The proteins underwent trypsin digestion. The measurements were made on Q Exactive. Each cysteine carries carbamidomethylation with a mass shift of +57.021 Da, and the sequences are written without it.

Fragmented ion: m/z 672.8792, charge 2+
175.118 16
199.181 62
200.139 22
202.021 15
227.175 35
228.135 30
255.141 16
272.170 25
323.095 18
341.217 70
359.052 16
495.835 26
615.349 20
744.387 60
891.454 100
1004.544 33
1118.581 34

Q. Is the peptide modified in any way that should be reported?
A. Nope.

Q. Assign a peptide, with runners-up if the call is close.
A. LLNLFETELPR, near certain

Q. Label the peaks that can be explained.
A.
ion	m/z
y1	175.12
a2	199.18
internal LN-CO	200.14
b2	227.18
internal LN	228.14
y2-NH3	255.14
y2	272.17
b3	341.22
y5	615.35
y6	744.39
y7	891.45
y8	1004.54
y9	1118.58

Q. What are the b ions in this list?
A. b2 and b3.